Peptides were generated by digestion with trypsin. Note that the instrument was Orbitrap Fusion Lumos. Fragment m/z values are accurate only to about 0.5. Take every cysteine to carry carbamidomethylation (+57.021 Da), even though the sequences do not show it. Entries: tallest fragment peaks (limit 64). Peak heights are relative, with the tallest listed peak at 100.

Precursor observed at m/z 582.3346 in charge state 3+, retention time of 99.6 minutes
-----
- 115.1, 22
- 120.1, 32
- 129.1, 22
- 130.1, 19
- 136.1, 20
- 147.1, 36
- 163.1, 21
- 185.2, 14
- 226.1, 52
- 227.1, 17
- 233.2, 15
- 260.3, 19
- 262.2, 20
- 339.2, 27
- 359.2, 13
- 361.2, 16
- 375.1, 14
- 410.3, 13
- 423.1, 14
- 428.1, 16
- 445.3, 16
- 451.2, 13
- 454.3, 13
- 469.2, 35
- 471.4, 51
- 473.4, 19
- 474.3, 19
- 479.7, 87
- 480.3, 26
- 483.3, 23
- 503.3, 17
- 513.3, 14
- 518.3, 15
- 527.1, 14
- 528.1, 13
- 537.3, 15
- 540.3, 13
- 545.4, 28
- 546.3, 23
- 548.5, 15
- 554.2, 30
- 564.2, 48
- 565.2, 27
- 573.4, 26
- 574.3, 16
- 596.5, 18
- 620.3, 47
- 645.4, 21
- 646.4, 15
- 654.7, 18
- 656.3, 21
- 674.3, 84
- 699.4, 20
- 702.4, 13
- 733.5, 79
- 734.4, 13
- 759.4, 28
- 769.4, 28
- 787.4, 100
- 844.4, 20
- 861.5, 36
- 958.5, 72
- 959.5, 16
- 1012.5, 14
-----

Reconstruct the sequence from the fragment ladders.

The precursor appears at m/z 582.3346 with charge 3+; its neutral mass is 1743.982 Da.

y ions read from the C-terminal end; the starting point is water plus a proton (19.018):
y1 147.1: +128.1 = K/Q
y2 260.3: +113.2 = L/I
y3 359.2: +98.9 = V
y4 473.4: +114.2 = N
y5 620.3: +146.9 = F
y6 733.5: +113.2 = L/I
y7 861.5: +128.0 = K/Q
y8 958.5: +97.0 = P
Delta (MH+ - last y): 786.5 = a gap of unknown composition

Series: b; read from: N-terminus; start: a proton (1.007):
b 545.4: +544.4 = a gap of unknown composition
b 674.3: +128.9 = E
b 787.4: +113.1 = L/I
b 1012.5: +225.1 = a gap, perhaps K/Q + P

What the steps support is <gap 544.4>ELP(K/Q)LFNVL(K/Q); they leave the rest open. L = Leu or Ile.

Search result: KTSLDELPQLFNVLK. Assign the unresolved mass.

The gap of 544.4 is KTSLD, calculated 544.286.
The peptide's calculated mass is 1743.977 Da.

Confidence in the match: 99%
Fragment matches: 120.1 -> immonium F, 147.1 -> y1, 260.3 -> y2, 359.2 -> y3, 473.4 -> y4, 479.7 -> y8++, 545.4 -> b5, 620.3 -> y5, 656.3 -> b6-H2O, 674.3 -> b6, 733.5 -> y6, 734.4 -> y6 isotope, 769.4 -> b7-H2O, 787.4 -> b7, 861.5 -> y7, 958.5 -> y8, 959.5 -> y8 isotope, 1012.5 -> b9